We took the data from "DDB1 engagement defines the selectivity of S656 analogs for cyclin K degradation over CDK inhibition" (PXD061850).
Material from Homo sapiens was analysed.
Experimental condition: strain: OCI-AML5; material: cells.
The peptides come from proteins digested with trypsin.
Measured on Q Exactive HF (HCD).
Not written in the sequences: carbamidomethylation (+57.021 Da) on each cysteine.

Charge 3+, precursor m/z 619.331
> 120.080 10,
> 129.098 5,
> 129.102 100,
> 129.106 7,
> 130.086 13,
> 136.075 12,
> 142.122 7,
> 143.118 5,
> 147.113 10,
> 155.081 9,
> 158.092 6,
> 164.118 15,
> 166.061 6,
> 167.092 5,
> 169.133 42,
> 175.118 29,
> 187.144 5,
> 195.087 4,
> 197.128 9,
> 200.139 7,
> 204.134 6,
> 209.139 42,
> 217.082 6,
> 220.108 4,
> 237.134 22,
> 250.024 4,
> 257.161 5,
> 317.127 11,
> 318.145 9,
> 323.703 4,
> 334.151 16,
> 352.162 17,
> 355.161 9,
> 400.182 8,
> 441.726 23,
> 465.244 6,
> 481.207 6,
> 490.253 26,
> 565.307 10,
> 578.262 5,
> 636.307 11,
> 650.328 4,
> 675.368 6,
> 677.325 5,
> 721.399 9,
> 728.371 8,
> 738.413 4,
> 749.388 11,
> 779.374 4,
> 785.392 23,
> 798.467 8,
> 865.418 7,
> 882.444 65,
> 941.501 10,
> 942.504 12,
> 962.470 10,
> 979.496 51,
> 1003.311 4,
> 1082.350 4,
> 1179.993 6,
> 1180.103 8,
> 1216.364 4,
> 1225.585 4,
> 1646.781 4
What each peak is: y1 at 175.12, y4 at 565.31, y5 at 728.37, y6 at 785.39, y7 at 882.44, y7(2+) at 441.73, y8 at 979.50, y8(2+) at 490.25, b2 at 237.13, b3 at 352.16, b4 at 465.24, b7 at 636.31, b8 at 749.39, y1-NH3 at 158.09, y7-NH3 at 865.42, y8-NH3 at 962.47, b3-H2O at 334.15, a2 at 209.14, a8 at 721.40, int PG at 155.08, int PGY at 318.15, int PGYY at 481.21, int PPGYY at 578.26, int PPGYYV at 677.33, imm. Y at 136.08
Putative IDs:
  HVDLGGGLKPPGYYVQR, 99%
Elemental formula: C85H130N24O23
Calculated mass: 1854.9741 Da
Backbone bonds with an ion: 11 of 16
Measured neutral mass: 1854.971 Da
Order taken from the database: H1-V2, Y14-Q16